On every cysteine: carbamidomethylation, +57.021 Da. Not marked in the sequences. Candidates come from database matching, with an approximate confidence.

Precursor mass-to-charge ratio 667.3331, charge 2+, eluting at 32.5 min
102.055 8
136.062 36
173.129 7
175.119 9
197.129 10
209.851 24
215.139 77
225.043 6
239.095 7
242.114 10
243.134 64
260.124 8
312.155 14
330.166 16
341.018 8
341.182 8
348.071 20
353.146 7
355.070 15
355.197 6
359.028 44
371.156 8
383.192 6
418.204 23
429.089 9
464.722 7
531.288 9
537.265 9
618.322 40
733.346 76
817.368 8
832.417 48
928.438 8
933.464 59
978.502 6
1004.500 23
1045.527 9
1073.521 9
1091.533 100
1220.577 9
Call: LESATVDSLGS(fo)AR
Certainty: highly likely, 85%
PTMs: formylation on S11
Calculated mass: 1332.6521 Da
Error: -0.4 ppm
Share of listed intensity explained: 71%
Taxon: Synechocystis sp.
Precursor neutral mass: 1332.652 Da
Fragment assignments:
102.055 8 imm. E
136.062 36 ?
173.129 7 ?
175.119 9 y1
197.129 10 ?
209.851 24 ?
215.139 77 a2
225.043 6 ?
239.095 7 ?
242.114 10 SAT-H2O internal
243.134 64 b2
260.124 8 SAT internal
312.155 14 b3-H2O
330.166 16 b3
341.018 8 ?
341.182 8 ?
348.071 20 ?
353.146 7 ?
355.070 15 ?
355.197 6 ?
359.028 44 ?
371.156 8 ?
383.192 6 b4-H2O
418.204 23 y4
429.089 9 ?
464.722 7 ?
531.288 9 y5
537.265 9 y11-H2O²⁺
618.322 40 y6
733.346 76 y7
817.368 8 ?
832.417 48 y8
928.438 8 ?
933.464 59 y9
978.502 6 ?
1004.500 23 y10
1045.527 9 ?
1073.521 9 y11-H2O
1091.533 100 y11
1220.577 9 y12

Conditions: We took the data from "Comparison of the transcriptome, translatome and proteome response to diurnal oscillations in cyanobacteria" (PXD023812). The analysed material came from Synechocystis sp. PCC 6803 substr. GT-I. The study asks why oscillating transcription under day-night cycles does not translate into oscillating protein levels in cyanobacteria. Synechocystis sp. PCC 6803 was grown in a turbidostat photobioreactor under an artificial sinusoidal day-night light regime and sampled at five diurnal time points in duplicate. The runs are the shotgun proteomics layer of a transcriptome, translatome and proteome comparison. Digestion: trypsin. The spectra come from Q Exactive HF, and fragmentation was by HCD.